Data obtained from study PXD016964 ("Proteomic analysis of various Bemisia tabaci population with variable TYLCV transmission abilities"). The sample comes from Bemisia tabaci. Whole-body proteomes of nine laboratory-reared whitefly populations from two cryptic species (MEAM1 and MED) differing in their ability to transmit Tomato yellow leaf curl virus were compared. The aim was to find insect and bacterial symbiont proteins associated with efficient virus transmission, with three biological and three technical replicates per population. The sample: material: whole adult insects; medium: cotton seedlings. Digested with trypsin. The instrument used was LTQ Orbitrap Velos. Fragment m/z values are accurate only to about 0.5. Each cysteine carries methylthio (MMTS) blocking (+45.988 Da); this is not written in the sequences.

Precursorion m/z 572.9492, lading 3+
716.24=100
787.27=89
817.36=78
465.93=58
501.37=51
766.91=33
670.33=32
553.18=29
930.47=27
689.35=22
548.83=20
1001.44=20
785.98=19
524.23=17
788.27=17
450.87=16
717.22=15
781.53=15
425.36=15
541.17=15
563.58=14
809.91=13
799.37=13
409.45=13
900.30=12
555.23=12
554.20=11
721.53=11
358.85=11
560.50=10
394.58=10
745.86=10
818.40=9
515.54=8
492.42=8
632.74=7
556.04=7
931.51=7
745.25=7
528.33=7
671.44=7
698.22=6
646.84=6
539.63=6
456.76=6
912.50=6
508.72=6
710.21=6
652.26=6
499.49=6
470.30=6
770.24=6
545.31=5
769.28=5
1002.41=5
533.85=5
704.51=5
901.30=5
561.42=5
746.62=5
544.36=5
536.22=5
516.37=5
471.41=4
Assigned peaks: y4 at 553.18 | y5 +Y at 716.24 | y5²⁺ at 358.85 | y6 +A at 787.27 | y7 +L at 900.30 | y7²⁺ at 450.87 | y8²⁺ +F at 524.23 | y12²⁺ at 710.21 | y13²⁺ +L at 766.91 | b5 at 470.30 | b6 +A at 541.17 | b7 +E at 670.33 | b8 +F at 817.36 | b8²⁺ at 409.45 | b9 +L at 930.47 | b9²⁺ at 465.93 | b10 +A at 1001.44 | b10²⁺ at 501.37 | b12²⁺ +YQ at 646.84 | b13²⁺ +C at 721.53 | b14²⁺ +E at 785.98 | y5-H2O at 698.22 | y6-H2O at 769.28 | y6-NH3 at 770.24 | b8-H2O at 799.37 | b9-H2O at 912.50 | b9-H2O²⁺ at 456.76 | y4 isotope at 554.20 | b7 isotope at 671.44 | y5 isotope at 717.22 | y6 isotope at 788.27 | b8 isotope at 818.40 | y7 isotope at 901.30 | b9 isotope at 931.51 | b10 isotope at 1002.41
Leading candidate: LALTAAEFLAYQCEK
Chance of being right: 0.99
Formula: C77H121N17O23S2 | Theoretical neutral mass: 1715.8263 Da | Precursor mass error: -0.3 ppm | Matched intensity: 75% | Backbone bonds with an ion: 12 of 14 | Protein: Vacuolar proton pump subunit B (BEMITA_LOCUS14145, A0A7S5HG76) | Protein's organism: Bemisia tabaci